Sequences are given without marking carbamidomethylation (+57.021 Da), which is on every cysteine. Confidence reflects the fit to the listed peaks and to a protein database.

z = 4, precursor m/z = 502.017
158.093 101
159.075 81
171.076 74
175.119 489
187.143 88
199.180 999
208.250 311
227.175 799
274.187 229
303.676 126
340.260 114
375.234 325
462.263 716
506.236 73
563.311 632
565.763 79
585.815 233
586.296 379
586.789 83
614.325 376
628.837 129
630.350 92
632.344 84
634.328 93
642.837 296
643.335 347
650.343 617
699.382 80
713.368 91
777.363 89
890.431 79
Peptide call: ILILHADHEQNASTSTVR
Probability correct: 0.99
PTMs: none
Formula: C85H141N27O29
Theoretical neutral mass: 2004.0389 Da
Intensity explained: 73%
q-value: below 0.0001
Order taken from the database: L4-Q10
Fragment matches:
ion	m/z
y1-NH3	158.093
internal AS	159.075
y1	175.119
a2	199.180
b2	227.175
y2	274.187
b3	340.260
y3	375.234
y4	462.263
y5	563.311
b10²⁺	585.815
b11-NH3²⁺	634.328
b11²⁺	642.837
b11²⁺ M+1	643.335
y6	650.343

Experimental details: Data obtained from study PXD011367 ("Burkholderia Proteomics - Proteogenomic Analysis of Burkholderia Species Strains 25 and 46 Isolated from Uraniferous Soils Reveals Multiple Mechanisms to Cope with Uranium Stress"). The sample was taken from Burkholderia sp. H5.7(2011). Conditions of this sample: strain: SRS-46; genome: SAMN08567954; material: cells; treatment: uranyl nitrate; dose: 1000 µM uranium; time: 1 day; medium: 4 M medium with 0.04% yeast extract. Proteins were subjected to digestion with trypsin. The instrument in this experiment was Q Exactive.